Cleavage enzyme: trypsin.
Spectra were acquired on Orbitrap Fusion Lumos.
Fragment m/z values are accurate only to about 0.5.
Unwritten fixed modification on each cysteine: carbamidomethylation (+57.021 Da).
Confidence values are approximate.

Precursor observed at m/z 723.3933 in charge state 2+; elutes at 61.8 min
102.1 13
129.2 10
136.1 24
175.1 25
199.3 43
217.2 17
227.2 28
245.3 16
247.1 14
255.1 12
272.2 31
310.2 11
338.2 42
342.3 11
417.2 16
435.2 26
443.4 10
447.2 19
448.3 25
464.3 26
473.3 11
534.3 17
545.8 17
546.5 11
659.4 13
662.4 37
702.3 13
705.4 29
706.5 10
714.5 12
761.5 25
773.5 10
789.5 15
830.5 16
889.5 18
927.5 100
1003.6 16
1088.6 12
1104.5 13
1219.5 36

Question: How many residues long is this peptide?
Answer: Length: 12 residues.

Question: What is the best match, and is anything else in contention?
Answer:
1. LLDTNQVQVYPR (very strong, 99%)

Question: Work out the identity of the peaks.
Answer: immonium Y at 136.1, y(1) at 175.1, a(2) at 199.3, b(2) at 227.2, y(2)-NH3 at 255.1, y(2) at 272.2, b(3) at 342.3, y(3)-H2O at 417.2, y(3) at 435.2, y(4) at 534.3, y(5) at 662.4, precursor-H2O++ at 714.5, y(6) at 761.5, y(7) at 889.5, y(8) at 1003.6, y(9) at 1104.5, y(10) at 1219.5

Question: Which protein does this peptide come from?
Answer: Uncharacterized protein (SPN3US_0022, G5DEB5), residues 252 to 263.

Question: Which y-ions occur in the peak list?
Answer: y1, y2, y3, y4, y5, y6, y7, y8, y9 and y10.

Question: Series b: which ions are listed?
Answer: b2 and b3.

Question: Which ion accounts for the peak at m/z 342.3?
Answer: The ion at m/z 342.3 is b(3), corresponding to the first 3 residues (LLD), charge 1+.